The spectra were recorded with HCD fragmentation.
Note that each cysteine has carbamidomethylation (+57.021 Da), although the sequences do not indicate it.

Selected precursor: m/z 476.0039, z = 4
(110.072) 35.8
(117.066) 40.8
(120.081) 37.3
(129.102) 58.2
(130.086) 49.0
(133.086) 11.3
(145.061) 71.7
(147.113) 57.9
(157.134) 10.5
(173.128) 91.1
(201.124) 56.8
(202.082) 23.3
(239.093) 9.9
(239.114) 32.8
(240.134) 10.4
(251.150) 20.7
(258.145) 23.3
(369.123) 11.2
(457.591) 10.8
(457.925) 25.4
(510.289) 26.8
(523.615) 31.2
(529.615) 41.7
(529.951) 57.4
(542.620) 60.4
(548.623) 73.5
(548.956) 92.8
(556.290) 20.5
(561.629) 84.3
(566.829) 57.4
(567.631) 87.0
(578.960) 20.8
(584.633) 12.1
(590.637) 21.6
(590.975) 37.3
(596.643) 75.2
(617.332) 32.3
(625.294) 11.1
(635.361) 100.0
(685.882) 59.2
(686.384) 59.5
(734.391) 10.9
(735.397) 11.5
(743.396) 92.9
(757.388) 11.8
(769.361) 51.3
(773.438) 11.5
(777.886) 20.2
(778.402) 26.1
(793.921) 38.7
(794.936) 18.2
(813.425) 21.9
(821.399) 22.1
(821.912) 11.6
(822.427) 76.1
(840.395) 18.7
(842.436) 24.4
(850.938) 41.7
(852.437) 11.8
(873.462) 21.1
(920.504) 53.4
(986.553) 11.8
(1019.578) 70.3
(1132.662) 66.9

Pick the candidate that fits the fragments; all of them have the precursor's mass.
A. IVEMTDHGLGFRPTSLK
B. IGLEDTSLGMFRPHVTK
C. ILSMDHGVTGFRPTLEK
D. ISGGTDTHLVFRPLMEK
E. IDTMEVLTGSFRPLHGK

Answer: D
b and y ions with a match: 4 for A, 3 for B, 4 for C, 23 for D and 2 for E.

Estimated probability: 99%
Ion assignments:
147.11: y1
617.33: y5
773.44: y6
920.50: y7
1019.58: y8
510.29: y8++
1132.66: y9
566.83: y9++
635.36: y10++
685.88: y11++
457.59: y11+++
743.40: y12++
793.92: y13++
529.62: y13+++
822.43: y14++
548.62: y14+++
850.94: y15++
567.63: y15+++
596.64: y16+++
201.12: b2
258.15: b3
813.43: b15++
542.62: b15+++
129.10: y1-H2O
130.09: y1-NH3
734.39: y12-H2O++
842.44: y15-NH3++
240.13: b3-H2O
173.13: a2
117.07: int SG-CO
145.06: int SG
202.08: int SGG
239.11: int TH
251.15: int HL
110.07: H immonium
120.08: F immonium
529.95: y13+++ isotope
548.96: y14+++ isotope
686.38: y11++ isotope